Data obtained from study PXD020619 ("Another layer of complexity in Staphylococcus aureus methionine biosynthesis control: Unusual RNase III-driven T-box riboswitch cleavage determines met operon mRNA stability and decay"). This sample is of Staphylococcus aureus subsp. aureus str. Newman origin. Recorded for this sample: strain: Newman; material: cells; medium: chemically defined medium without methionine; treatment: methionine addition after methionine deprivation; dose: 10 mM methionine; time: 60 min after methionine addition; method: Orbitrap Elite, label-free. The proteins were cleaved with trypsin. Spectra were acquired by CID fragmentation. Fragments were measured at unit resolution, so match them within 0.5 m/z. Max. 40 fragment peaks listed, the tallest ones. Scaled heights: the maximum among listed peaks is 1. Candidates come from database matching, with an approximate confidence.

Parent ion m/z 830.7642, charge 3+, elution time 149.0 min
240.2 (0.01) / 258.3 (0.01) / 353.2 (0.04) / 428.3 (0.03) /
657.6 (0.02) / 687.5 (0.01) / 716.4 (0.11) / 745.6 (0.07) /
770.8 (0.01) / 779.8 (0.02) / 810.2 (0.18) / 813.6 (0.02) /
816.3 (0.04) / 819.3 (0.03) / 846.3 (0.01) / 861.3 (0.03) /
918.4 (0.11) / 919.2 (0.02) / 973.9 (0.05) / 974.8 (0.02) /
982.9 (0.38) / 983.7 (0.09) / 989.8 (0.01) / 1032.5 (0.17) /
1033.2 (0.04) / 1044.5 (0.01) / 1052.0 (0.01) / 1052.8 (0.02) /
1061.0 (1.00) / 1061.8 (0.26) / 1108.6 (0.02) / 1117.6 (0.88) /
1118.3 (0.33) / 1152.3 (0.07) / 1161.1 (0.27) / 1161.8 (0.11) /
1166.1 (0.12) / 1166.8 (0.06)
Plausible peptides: {"[Carbamidomethyl]-LSLGVENYEDIERDIIQALDK": "80%", "another sequence or form": "20%"}
Precursor neutral mass: 2489.271 Da
Fragment matches: y19(2+) 1117.6; y16(2+) 982.9; y20(2+) 1161.1; y17(2+) 1032.5; y15(2+) 918.4; b3-H2O 353.2; y14(2+) 861.3